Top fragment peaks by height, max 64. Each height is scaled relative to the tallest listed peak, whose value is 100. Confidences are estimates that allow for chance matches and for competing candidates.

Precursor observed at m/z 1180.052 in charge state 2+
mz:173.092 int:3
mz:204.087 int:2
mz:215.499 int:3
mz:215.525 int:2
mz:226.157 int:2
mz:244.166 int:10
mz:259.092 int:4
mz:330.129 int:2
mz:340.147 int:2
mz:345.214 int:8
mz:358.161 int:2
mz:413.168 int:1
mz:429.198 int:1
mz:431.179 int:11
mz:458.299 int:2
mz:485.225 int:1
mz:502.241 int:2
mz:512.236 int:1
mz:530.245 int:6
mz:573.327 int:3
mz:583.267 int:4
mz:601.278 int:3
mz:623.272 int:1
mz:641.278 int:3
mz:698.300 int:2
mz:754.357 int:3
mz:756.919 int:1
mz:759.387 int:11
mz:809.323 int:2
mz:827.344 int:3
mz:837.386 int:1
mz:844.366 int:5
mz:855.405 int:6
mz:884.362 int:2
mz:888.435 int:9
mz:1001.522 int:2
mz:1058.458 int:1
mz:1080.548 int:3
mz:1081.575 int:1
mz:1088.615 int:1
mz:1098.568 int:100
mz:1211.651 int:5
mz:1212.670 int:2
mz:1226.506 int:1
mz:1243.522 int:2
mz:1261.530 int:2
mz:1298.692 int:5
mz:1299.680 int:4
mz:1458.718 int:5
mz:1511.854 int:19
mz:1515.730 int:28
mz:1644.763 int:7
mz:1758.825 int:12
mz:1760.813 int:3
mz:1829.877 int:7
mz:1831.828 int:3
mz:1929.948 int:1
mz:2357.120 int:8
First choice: TAEEVANEGC(+57.02)SIPIEGEDITPK
Est. probability: 0.99
Elemental formula: C98H159N25O40S
Monoisotopic mass: 2358.0897 Da
Protein: peptidylprolyl isomerase (fkbp4, F8W2D1)
Residues: 2-23
Order taken from the database: T1-A2, G16-E17, P21-K22
Peak identities:
b2 173.092
y2-H2O 226.157
y2 244.166
internal-EE 259.092
internal-AEE 330.129
y3 345.214
internal-EEV 358.161
b4-H2O 413.168
internal-AEEV 429.198
b4 431.179
y4 458.299
b5-H2O 512.236
b5 530.245
y5 573.327
b6-H2O 583.267
b6 601.278
internal-PIEGED 641.278
b7-NH3 698.300
y7 759.387
b8-NH3 827.344
b8 844.366
b9-NH3 884.362
y8 888.435
y9 1001.522
y10-H2O 1080.548
y10 1098.568
y11 1211.651
b12-H2O 1243.522
b12 1261.530
y12 1298.692
y13 1458.718
y14 1515.730
y15 1644.763
y16 1758.825
y17 1829.877

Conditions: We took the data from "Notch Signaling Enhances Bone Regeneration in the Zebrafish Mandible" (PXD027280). Sample from Danio rerio. Digest: trypsin. For these measurements the instrument was Q Exactive HF. Fragment m/z values are singly charged equivalents where a charge could be assigned, and as recorded otherwise.